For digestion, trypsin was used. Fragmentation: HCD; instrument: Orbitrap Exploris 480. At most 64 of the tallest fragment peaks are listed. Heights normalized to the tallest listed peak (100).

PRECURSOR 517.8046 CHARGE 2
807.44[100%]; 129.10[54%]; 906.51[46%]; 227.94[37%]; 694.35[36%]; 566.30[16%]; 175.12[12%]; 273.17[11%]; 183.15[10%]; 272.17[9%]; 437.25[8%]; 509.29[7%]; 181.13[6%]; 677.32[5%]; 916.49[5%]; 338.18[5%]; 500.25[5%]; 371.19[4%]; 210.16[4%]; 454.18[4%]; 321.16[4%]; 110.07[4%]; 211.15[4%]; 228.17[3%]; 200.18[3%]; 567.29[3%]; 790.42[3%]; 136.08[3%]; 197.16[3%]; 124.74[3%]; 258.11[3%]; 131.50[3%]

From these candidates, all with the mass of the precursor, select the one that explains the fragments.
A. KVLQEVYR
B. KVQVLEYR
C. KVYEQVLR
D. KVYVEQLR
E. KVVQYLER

Best fit: A
Totals of matched b and y ions: 8 for A, 5 for B, 4 for C, 4 for D and 4 for E.

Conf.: 0.99
Fragment matches: 136.08 -> imm. Y, 175.12 -> y1, 200.18 -> a2, 210.16 -> b2-18, 211.15 -> b2-17, 228.17 -> b2, 258.11 -> int QE, 321.16 -> y2-17, 338.18 -> y2, 437.25 -> y3, 509.29 -> parent-17^2+, 566.30 -> y4, 677.32 -> y5-17, 694.35 -> y5, 807.44 -> y6, 906.51 -> y7